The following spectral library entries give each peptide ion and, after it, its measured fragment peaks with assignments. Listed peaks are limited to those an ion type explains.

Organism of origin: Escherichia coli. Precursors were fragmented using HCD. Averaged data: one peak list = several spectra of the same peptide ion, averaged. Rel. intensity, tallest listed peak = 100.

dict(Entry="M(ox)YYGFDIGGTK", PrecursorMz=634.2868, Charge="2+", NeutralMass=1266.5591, ms2={
    120.081: (44, "immonium F"),
    129.102: (76, "y1-H2O"),
    130.086: (25, "y1-NH3"),
    136.076: (65, "immonium Y"),
    143.118: (21, "int. IG-CO"),
    147.113: (35, "y1"),
    171.113: (18, "int. IG"),
    283.111: (100, "a2"),
    305.183: (13, "y3"),
    311.105: (39, "b2"),
    362.205: (34, "y4"),
    410.170: (15, "b3-CH4SO"),
    474.170: (22, "b3"),
    475.289: (33, "y5"),
    590.309: (21, "y6"),
    602.285: (20, "precursor-CH4SO++"),
    737.382: (13, "y7"),
    794.404: (74, "y8"),
    939.442: (12, "y9-H2O"),
    957.466: (76, "y9"),
    1120.523: (14, "y10")
})
Assignment confidence: 99%

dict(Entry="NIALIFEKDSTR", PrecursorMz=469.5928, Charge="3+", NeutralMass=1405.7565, ms2={
    102.055: (6, "immonium E"),
    120.081: (27, "immonium F"),
    175.119: (19, "y1"),
    199.180: (12, "int. LI-CO"),
    200.139: (100, "a2"),
    227.175: (7, "int. LI"),
    228.134: (16, "b2"),
    233.165: (8, "int. IF-CO"),
    261.160: (5, "int. IF"),
    303.664: (6, "y5++"),
    363.198: (26, "y3"),
    441.719: (40, "y7++"),
    478.225: (31, "y4"),
    498.261: (33, "y8++"),
    554.803: (16, "y9++"),
    555.297: (6, "y9++ M+1"),
    590.322: (36, "y10++"),
    606.320: (24, "y5"),
    735.362: (27, "y6"),
    882.431: (51, "y7"),
    995.515: (16, "y8")
})
Assignment confidence: 99%

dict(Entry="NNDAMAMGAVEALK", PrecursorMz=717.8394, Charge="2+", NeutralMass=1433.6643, ms2={
    129.102: (73, "y1-H2O"),
    147.113: (61, "y1"),
    212.067: (61, "b2-NH3"),
    228.134: (42, "int. GAV"),
    229.093: (88, "b2"),
    327.093: (50, "b3-NH3"),
    331.233: (37, "y3"),
    344.120: (100, "b3"),
    398.130: (34, "b4-NH3"),
    415.157: (44, "b4"),
    460.276: (38, "y4"),
    687.403: (57, "y7"),
    818.444: (60, "y8"),
    889.481: (78, "y9"),
    1020.518: (43, "y10")
})
Assignment confidence: 99%

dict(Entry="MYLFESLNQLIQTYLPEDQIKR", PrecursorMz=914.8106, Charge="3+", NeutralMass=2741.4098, ms2={
    212.105: (7, "int. QT-H2O"),
    228.136: (6, "int. LN"),
    230.116: (8, "int. QT"),
    233.167: (14, "int. LF-CO"),
    243.111: (10, "int. NQ"),
    261.162: (11, "int. LF"),
    267.118: (99, "a2"),
    277.121: (7, "int. FE"),
    295.113: (76, "b2"),
    408.199: (29, "b3"),
    443.245: (14, "y7++"),
    544.362: (17, "y4"),
    659.389: (7, "y5"),
    885.485: (100, "y7"),
    930.005: (8, "y15++"),
    998.571: (30, "y8"),
    1030.068: (11, "y17++"),
    1094.592: (11, "y18++"),
    1161.635: (27, "y9"),
    1168.134: (15, "y19++"),
    1224.675: (10, "y20++"),
    1262.683: (35, "y10"),
    1372.732: (7, "y11-H2O"),
    1373.725: (16, "y11-NH3"),
    1390.742: (43, "y11"),
    1503.830: (27, "y12"),
    1616.914: (11, "y13")
})
Assignment confidence: 99%